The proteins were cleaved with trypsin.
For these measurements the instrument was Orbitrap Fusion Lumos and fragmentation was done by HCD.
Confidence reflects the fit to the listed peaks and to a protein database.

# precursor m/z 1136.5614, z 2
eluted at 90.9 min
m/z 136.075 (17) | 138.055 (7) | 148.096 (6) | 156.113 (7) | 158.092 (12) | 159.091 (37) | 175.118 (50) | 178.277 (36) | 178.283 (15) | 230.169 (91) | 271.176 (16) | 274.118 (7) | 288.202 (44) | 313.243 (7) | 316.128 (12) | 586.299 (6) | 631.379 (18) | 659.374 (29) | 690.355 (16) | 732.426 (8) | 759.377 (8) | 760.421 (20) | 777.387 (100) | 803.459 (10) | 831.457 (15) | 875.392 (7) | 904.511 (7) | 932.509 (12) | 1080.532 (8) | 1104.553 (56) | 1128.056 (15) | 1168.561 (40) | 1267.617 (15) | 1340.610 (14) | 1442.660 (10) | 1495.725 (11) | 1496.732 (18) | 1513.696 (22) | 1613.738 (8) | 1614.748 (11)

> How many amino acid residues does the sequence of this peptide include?
18 residues long.

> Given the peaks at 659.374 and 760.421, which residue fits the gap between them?
Spacing 101.047 -> threonine (T), residue mass 101.048.

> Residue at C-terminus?
Residue: arginine (R).

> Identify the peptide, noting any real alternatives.
[+42.0106]-AGMK[+229.1629]TATGDYIDSSWELR (confidence 99%)

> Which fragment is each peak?
- y1, 175.118
- y2, 288.202
- y5, 690.355
- y6, 777.387
- y9, 1168.561
- y11, 1340.610
- y14, 1613.738
- b4, 659.374
- b5, 760.421
- b6, 831.457
- b7, 932.509
- b9, 1104.553
- b10, 1267.617
- b12, 1495.725
- y1-17, 158.092
- y2-17, 271.176
- y4-17, 586.299
- y6-18, 759.377
- y7-17, 875.392
- a3, 274.118
- a4, 631.379
- a5, 732.426
- a6, 803.459
- a7, 904.511
- WE internal, 316.128
- imm. Y, 136.075
- imm. W, 159.091
- tag ion, 230.169
- b12 M+1, 1496.732
- y14 M+1, 1614.748

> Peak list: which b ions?
b4, b5, b6, b7, b9, b10 and b12.

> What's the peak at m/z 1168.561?
m/z 1168.561 represents y9, namely the last 9 residues (YIDSSWELR), charge 1+.

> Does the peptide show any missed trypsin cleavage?
1 left uncut: after K4.